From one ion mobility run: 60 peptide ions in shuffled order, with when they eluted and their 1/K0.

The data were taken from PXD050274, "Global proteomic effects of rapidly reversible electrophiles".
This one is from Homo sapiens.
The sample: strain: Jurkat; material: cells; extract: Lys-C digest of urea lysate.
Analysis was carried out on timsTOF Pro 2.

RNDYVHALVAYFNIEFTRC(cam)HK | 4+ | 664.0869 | 42.3 min | 0.876
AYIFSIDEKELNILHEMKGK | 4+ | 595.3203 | 38.1 min | 0.882
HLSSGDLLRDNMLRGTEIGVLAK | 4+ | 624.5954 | 35.7 min | 0.921
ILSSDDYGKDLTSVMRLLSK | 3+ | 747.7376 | 44.1 min | 1.005
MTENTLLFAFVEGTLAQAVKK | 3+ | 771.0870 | 54.3 min | 1.035
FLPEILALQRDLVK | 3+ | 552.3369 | 44.2 min | 0.858
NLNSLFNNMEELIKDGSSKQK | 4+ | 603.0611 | 44.0 min | 0.842
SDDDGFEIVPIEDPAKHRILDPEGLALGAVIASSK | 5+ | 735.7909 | 44.8 min | 0.995
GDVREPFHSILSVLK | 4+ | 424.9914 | 38.3 min | 0.794
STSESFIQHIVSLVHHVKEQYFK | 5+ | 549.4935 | 47.6 min | 0.824
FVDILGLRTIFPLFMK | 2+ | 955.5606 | 55.5 min | 1.231
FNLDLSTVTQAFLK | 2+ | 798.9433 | 50.4 min | 1.099
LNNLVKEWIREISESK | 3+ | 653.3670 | 42.0 min | 0.909
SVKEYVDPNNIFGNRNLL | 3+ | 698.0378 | 39.3 min | 0.880
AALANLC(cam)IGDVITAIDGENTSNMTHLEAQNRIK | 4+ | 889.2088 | 44.3 min | 1.094
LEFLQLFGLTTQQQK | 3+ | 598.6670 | 50.1 min | 0.893
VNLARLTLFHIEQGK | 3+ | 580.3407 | 35.4 min | 0.877
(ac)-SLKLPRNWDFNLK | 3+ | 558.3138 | 39.2 min | 0.872
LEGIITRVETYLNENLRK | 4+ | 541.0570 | 43.7 min | 0.816
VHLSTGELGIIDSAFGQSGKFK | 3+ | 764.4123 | 37.9 min | 1.082
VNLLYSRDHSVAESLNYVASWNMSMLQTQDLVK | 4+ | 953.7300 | 47.2 min | 0.935
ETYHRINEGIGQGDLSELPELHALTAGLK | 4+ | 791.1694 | 39.3 min | 1.021
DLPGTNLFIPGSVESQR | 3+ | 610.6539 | 39.0 min | 0.832
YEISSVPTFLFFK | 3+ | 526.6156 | 49.2 min | 0.853
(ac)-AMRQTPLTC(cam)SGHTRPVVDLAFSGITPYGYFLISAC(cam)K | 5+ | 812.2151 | 46.8 min | 1.088
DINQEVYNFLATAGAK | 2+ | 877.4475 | 48.1 min | 1.097
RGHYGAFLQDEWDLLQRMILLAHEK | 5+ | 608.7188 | 48.3 min | 0.897
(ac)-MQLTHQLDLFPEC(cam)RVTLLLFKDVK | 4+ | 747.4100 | 49.0 min | 0.965
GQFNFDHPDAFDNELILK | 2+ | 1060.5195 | 39.6 min | 1.190
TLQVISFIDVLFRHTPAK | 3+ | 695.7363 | 50.8 min | 0.931
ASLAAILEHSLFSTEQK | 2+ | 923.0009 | 45.7 min | 1.178
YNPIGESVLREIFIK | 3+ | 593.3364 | 44.2 min | 0.886
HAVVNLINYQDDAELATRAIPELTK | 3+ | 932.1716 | 41.1 min | 1.124
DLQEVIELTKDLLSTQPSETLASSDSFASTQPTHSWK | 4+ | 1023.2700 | 53.7 min | 1.231
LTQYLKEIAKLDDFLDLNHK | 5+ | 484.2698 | 42.9 min | 0.802
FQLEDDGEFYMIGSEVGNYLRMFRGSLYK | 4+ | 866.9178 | 55.6 min | 1.045
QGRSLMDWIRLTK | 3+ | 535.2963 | 37.2 min | 0.818
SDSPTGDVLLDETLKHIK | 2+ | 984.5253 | 36.0 min | 1.176
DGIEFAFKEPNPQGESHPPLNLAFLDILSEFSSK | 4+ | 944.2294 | 54.8 min | 0.964
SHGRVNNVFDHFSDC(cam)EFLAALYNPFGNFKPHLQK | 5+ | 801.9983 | 43.6 min | 1.003
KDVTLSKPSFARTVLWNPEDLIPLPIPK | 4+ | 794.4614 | 46.1 min | 1.063
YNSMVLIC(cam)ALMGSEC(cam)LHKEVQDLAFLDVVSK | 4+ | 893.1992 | 53.4 min | 1.058
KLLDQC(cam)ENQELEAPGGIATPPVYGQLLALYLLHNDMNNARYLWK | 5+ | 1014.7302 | 51.4 min | 1.152
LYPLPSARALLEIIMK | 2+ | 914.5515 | 52.4 min | 1.239
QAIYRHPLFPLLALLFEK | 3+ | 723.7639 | 52.3 min | 0.912
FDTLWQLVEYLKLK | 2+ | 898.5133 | 52.2 min | 1.171
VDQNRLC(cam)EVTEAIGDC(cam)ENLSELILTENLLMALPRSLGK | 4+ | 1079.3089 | 56.3 min | 1.203
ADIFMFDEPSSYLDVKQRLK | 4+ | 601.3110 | 39.6 min | 0.848
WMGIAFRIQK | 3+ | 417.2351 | 35.5 min | 0.765
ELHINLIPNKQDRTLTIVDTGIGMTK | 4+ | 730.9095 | 37.1 min | 0.961
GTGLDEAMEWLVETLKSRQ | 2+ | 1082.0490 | 53.8 min | 1.260
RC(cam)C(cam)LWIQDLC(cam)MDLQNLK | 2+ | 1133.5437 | 45.8 min | 1.253
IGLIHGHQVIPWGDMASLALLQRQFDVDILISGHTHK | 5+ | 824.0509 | 47.1 min | 1.069
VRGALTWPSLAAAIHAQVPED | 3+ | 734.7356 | 42.0 min | 1.001
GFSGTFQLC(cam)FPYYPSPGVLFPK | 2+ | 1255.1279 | 51.9 min | 1.271
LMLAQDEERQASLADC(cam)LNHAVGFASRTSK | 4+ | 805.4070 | 35.6 min | 1.031
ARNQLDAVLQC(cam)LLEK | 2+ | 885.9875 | 44.8 min | 1.151
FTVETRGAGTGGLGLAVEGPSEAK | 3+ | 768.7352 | 62.9 min | 0.920
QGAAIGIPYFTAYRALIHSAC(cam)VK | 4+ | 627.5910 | 41.7 min | 0.929
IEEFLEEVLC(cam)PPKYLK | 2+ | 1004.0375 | 44.6 min | 1.248